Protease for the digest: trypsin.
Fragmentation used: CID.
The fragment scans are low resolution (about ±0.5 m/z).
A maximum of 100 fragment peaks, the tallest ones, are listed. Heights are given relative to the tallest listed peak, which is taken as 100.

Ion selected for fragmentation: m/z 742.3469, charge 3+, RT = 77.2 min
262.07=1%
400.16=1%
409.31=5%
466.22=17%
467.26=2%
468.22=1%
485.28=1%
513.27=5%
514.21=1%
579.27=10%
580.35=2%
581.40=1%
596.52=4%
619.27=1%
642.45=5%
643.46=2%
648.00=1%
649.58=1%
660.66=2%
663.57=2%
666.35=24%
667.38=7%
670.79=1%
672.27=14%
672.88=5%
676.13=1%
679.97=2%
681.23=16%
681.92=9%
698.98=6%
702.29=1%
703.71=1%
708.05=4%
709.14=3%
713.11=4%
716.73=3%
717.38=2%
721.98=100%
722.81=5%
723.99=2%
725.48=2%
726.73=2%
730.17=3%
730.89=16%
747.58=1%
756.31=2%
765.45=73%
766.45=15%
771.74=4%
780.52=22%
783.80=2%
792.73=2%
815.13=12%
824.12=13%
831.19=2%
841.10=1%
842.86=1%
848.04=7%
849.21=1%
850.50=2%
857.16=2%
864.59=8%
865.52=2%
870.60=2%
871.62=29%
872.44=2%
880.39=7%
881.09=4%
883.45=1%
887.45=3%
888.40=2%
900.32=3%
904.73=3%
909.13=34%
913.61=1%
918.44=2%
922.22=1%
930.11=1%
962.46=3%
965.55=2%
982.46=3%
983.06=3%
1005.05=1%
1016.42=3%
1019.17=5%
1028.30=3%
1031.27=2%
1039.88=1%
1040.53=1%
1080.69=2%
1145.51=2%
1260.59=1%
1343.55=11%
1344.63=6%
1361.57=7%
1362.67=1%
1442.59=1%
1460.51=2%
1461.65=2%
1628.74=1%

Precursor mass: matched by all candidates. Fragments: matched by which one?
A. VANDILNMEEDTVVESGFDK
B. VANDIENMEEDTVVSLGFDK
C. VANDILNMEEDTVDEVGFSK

Option B.

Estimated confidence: high
Fragment ions:
| m/z | ion |
|---|---|
| 409.31 | y3 |
| 466.22 | y4 |
| 467.26 | y4 M+1 |
| 513.27 | b5 |
| 514.21 | b5 M+1 |
| 579.27 | y5 |
| 580.35 | y5 M+1 |
| 642.45 | b6 |
| 643.46 | b6 M+1 |
| 666.35 | y6 |
| 667.38 | y6 M+1 |
| 672.27 | b12-H2O++ |
| 681.23 | b12++ |
| 721.98 | b13-H2O++ |
| 730.89 | b13++ |
| 765.45 | y7 |
| 766.45 | y7 M+1 |
| 780.52 | b14++ |
| 815.13 | b15-H2O++ |
| 824.12 | b15++ |
| 848.04 | y15-H2O++ |
| 864.59 | y8 |
| 865.52 | y8 M+1 |
| 871.62 | b16-H2O++ |
| 880.39 | b16++ |
| 887.45 | b8 |
| 888.40 | b8 M+1 |
| 909.13 | b17++ |
| 982.46 | b18++ |
| 1016.42 | b9 |
| 1145.51 | b10 |
| 1343.55 | b12-H2O |
| 1344.63 | b12-H2O M+1 |
| 1361.57 | b12 |
| 1362.67 | b12 M+1 |
| 1460.51 | b13 |
| 1461.65 | b13 M+1 |